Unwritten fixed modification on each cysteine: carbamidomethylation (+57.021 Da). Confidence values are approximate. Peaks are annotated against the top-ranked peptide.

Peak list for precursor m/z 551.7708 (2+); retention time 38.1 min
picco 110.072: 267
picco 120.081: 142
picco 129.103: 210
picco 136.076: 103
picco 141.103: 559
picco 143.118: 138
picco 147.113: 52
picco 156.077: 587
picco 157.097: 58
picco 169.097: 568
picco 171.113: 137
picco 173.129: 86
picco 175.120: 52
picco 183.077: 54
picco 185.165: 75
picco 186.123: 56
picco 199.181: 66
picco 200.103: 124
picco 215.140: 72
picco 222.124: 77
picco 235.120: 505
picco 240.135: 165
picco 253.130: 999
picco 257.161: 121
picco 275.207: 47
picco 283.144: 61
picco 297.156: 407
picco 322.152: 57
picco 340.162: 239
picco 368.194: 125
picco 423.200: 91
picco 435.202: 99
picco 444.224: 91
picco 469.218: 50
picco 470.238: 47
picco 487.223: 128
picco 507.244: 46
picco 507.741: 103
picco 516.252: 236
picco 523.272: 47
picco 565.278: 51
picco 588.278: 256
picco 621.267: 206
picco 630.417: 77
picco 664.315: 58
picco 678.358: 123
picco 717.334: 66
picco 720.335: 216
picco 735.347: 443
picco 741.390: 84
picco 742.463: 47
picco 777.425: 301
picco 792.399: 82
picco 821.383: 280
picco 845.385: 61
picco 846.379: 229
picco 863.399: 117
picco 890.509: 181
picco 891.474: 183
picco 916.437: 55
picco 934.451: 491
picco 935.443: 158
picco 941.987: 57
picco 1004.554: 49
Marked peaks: imm H at 110.072, imm F at 120.081, a_2 at 141.103, y_1 at 156.077, b_2 at 169.097, internal AQ at 200.103, b_3-H2O at 222.124, y_2-H2O at 235.120, b_3 at 240.135, y_2 at 253.130, internal PAQ at 297.156, y_3-H2O at 322.152, y_3 at 340.162, b_4 at 368.194, y_7-H2O++ at 423.200, internal PAQF at 444.224, y_4-H2O at 469.218, y_9-H2O++ at 507.244, y_9-NH3++ at 507.741, y_9++ at 516.252, y_5 at 588.278, y_6-H2O at 717.334, y_6 at 735.347, y_7-NH3 at 846.379, y_7 at 863.399, y_8-H2O at 916.437, y_8 at 934.451
Candidates, best first:
* APAQFTFSPH | 0.99
Elemental formula: C52H71N13O14
Precursor error: +2.4 ppm
Source protein: Cytoplasmic dynein 2 intermediate chain 2 (DYNC2I2, Q96EX3)
Protein positions: 382-391
Protein's organism: Homo sapiens

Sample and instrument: Organism: Homo sapiens. Precursor fragmentation: HCD.